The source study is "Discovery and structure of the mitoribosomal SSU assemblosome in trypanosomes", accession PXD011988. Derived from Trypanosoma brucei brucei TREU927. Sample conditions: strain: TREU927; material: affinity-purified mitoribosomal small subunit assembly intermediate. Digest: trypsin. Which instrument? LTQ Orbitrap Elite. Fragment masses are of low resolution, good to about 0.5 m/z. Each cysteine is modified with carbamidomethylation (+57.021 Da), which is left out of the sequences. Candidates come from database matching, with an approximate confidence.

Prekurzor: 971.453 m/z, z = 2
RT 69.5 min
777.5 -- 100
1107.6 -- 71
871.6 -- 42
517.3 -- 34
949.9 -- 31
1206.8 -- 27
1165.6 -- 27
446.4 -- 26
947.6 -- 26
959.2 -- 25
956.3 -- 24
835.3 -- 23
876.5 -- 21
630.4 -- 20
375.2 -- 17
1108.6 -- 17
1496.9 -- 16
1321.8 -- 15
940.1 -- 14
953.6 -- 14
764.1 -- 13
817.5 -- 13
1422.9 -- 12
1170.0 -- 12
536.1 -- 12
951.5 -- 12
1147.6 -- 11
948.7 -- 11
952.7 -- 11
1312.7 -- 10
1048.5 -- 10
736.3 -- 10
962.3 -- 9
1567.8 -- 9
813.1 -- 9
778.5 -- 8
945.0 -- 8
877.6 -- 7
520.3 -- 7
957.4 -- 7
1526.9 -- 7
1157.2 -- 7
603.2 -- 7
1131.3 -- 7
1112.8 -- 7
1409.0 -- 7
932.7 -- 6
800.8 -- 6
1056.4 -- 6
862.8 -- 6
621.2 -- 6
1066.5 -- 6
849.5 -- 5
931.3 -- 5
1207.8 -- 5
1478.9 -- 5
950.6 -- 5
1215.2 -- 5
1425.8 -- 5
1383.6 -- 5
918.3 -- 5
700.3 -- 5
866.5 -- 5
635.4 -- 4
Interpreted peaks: y_3 +AER 375.2 | y_4 +A 446.4 | y_5 +A 517.3 | y_6 +L 630.4 | y_7 +F 777.5 | y_8 +V 876.5 | y_9 +A 947.6 | y_10 +C 1107.6 | y_11 +V 1206.8 | y_12 +D 1321.8 | y_13 +T 1422.9 | y_16²⁺ +FGD 871.6 | b_5 520.3 | b_6 +T 621.2 | b_7 +D 736.3 | b_8 +V 835.3 | b_10 +CA 1066.5 | b_11 +V 1165.6 | b_12 +F 1312.7 | b_13 +L 1425.8 | b_14 +A 1496.9 | b_15 +A 1567.8 | b_6-H2O 603.2 | b_8-H2O 817.5 | b_10-H2O 1048.5 | b_11-H2O 1147.6 | y_7 M+1 778.5 | y_8 M+1 877.6 | y_9 M+1 948.7 | y_10 M+1 1108.6 | y_11 M+1 1207.8
Proposed peptide: AEFGDTDVCAVFLAAAER
ID confidence: 0.99
Modifications: only the fixed ones | Elemental formula: C84H128N22O29S | Monoisotopic mass: 1940.8938 Da | Backbone bonds with an ion: 12 of 17 | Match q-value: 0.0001 | Taxon: Trypanosoma brucei | Precursor neutral mass: 1940.891 Da